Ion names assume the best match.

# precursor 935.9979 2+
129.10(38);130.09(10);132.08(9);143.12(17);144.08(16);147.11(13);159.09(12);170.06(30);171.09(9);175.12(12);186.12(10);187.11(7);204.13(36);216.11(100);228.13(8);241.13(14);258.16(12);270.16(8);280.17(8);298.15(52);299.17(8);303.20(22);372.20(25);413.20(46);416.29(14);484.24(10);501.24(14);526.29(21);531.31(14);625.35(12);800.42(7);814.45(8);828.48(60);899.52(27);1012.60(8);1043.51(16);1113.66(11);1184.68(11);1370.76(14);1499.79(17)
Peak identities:
- y(1)-H2O, 129.10
- y(1)-NH3, 130.09
- y(1), 147.11
- imm. W, 159.09
- y(2)-H2O, 186.12
- y(2)-NH3, 187.11
- y(2), 204.13
- a(1), 216.11
- y(3), 303.20
- b(2), 372.20
- int(PSLD), 413.20
- y(4), 416.29
- b(3), 501.24
- int(PSLDL), 526.29
- y(5), 531.31
- int(PSLDLV), 625.35
- y(16)++, 814.45
- y(8), 828.48
- y(9), 899.52
- y(10), 1012.60
- b(9), 1043.51
- y(11), 1113.66
- y(12), 1184.68
- y(14), 1370.76
- y(15), 1499.79
Hits: {"[+57.0215]-WKEGEATLAPSLDLVGK": "90%"}
Elemental formula: C84H135N21O27
Theoretical neutral mass: 1869.9836 Da
Precursor error: -1.3 ppm
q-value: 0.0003
Organism: Escherichia coli
Measured neutral mass: 1869.981 Da

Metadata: Origin (species): Escherichia coli. Protein digestion was performed with trypsin. Setup: Q Exactive, HCD.